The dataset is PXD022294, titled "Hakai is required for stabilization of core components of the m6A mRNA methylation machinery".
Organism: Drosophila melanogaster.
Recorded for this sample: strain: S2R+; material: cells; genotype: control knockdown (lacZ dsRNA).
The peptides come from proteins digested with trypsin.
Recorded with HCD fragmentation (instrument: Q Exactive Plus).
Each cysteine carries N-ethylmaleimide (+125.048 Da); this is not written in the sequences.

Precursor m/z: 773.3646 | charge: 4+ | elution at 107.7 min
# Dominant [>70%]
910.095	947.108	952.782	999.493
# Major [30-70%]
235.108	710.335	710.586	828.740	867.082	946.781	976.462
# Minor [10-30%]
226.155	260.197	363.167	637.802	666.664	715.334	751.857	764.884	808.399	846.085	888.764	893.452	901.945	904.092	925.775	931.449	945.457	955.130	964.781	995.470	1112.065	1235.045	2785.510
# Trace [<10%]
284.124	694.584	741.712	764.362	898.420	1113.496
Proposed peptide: YAQEDM(+15.99)NPKPDAVILDQNERDENELK, probability 90%
Mods: oxidation on M6 | Chemical formula: C129H204N36O50S | Explained intensity: 62% | Bond coverage: 12 of 25 | Observed mass: 3089.429 Da
Peak labels: 226.155 (internal-PK); 235.108 (b2); 260.197 (y2); 284.124 (internal-PDA); 363.167 (b3); 637.802 (y10++); 666.664 (y17+++); 741.712 (y19+++); 751.857 (y12++); 808.399 (y13++); 828.740 (y21+++); 867.082 (y22+++); 893.452 (y15++); 910.095 (y23+++); 952.782 (y24+++); 976.462 (y25+++); 999.493 (y17++); 1112.065 (y19++)